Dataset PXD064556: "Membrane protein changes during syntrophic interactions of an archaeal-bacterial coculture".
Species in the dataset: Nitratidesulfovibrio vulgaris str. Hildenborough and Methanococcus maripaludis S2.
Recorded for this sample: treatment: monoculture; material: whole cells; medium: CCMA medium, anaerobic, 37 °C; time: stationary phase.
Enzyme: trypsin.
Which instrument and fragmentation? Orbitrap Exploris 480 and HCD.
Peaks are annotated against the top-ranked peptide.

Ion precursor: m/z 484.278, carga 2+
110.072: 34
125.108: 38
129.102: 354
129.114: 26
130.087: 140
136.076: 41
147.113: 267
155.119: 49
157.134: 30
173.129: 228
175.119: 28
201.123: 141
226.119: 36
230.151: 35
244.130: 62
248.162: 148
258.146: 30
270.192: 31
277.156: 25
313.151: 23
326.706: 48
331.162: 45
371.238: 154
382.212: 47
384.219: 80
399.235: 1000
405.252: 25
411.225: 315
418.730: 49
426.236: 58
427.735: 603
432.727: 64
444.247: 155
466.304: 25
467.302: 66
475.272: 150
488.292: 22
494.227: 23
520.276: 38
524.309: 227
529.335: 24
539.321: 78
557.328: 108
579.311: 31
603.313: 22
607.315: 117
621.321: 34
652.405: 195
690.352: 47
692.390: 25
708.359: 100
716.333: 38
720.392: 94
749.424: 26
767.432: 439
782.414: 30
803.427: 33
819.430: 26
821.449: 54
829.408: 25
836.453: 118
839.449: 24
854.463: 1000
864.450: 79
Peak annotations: 147.11 -> y1, 248.16 -> y2, 411.23 -> y3, 524.31 -> y4, 652.41 -> y5, 326.71 -> y5(2+), 767.43 -> y6, 384.22 -> y6(2+), 854.46 -> y7, 427.74 -> y7(2+), 201.12 -> b2, 444.25 -> b4, 557.33 -> b5, 720.39 -> b6, 821.45 -> b7, 129.10 -> y1-H2O, 130.09 -> y1-NH3, 230.15 -> y2-H2O, 749.42 -> y6-H2O, 836.45 -> y7-H2O, 418.73 -> y7-H2O(2+), 426.24 -> b4-H2O, 539.32 -> b5-H2O, 803.43 -> b7-H2O, 173.13 -> a2, 529.34 -> a5, 475.27 -> p-H2O(2+), 244.13 -> internal DK, 277.16 -> internal IY, 313.15 -> internal SDK-H2O, 331.16 -> internal SDK, 405.25 -> internal KIY, 520.28 -> internal DKIY, 136.08 -> immonium Y
Possible sequences: {"LSDKIYTK": 0.99}
Modifications: none | Elemental formula: C44H74N10O14 | Source protein: Signal recognition particle receptor FtsY (ftsY, Q6LZE6) | Protein's organism: Methanococcus maripaludis